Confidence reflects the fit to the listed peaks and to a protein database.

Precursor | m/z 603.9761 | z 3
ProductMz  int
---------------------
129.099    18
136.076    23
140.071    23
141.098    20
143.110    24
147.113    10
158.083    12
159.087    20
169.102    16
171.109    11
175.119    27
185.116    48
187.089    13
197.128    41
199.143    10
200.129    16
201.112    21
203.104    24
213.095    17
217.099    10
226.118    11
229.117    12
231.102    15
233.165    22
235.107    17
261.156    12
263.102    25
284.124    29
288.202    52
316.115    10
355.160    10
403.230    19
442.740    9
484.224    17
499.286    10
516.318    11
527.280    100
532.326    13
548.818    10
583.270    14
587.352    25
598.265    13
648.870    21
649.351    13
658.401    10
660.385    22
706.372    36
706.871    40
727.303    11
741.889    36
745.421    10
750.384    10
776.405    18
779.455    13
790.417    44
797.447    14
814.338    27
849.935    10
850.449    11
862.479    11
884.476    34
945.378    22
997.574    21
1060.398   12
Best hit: ETPADAEVISHQLMLR
Conf.: 99%
PTMs: none
Theoretical neutral mass: 1808.9091 Da
Mass error: -1.4 ppm
Cleavages seen: 11 of 15
From protein: Proline--tRNA ligase (proS, Q8X8W2)
Location: 13-28
Taxon: Escherichia coli
Observed mass: 1808.906 Da
Residues whose order the peaks leave open: E1-T2, D5-E7, L13-M14
Explained peaks: y1 (175.119), a2 (203.104), int(PAD) (284.124), y2 (288.202), int(DAE) (316.115), int(PADA) (355.160), y7^2+ (442.740), y8^2+ (499.286), y14^3+ (527.280), y4 (532.326), y9^2+ (548.818), int(PADAEV) (583.270), y5 (660.385), y12^2+ (706.372), y12^2+ 13C (706.871), y13^2+ (741.889), y14^2+ (790.417), y6 (797.447), y7 (884.476)

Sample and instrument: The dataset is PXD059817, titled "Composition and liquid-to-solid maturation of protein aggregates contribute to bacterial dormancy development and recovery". Species sampled: Escherichia coli. Proteins were subjected to digestion with trypsin. Acquired on Q Exactive HF.